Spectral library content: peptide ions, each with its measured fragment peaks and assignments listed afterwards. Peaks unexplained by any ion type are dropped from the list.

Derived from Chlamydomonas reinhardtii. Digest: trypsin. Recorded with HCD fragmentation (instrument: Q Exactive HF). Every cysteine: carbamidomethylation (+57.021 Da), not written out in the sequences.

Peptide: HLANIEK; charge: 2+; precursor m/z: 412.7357
* (687.405;124) y(6)
* (678.353;45) b(6)
* (574.319;150) y(5)
* (549.315;195) b(5)
* (521.320;115) a(5)
* (436.230;378) b(4)
* (428.215;28) ANIE internal
* (408.237;44) a(4)
* (389.240;38) y(3)
* (322.187;60) b(3)
* (304.176;89) b(3)-H2O
* (299.171;153) LAN internal
* (276.156;103) y(2)
* (258.145;180) y(2)-H2O
* (251.150;439) b(2)
* (223.155;411) a(2)
* (186.088;89) AN internal
* (147.113;317) y(1)
* (130.086;329) y(1)-NH3
* (129.102;325) y(1)-H2O
* (110.072;1000) imm H
* (102.055;265) imm E
P(correct): 99%

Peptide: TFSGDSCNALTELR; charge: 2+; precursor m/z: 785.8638
* (1322.600;347) y(12)
* (1235.570;131) y(11)
* (1063.522;214) y(9)
* (976.486;105) y(8)
* (816.455;123) y(7)
* (702.414;91) y(6)
* (631.378;144) y(5)
* (518.294;176) y(4)
* (490.195;15) b(5)-H2O
* (417.246;90) y(3)
* (407.157;15) FSGD internal
* (375.165;19) b(4)-H2O
* (347.120;27) SGDS internal
* (336.155;32) b(3)
* (318.145;22) b(3)-H2O
* (288.203;182) y(2)
* (260.087;65) SGD internal
* (249.123;273) b(2)
* (248.070;17) SC internal
* (235.109;26) FS internal
* (221.128;1000) a(2)
* (207.113;23) FS-CO internal
* (175.119;120) y(1)
* (145.061;18) SG internal
* (120.081;120) imm F
P(correct): 99%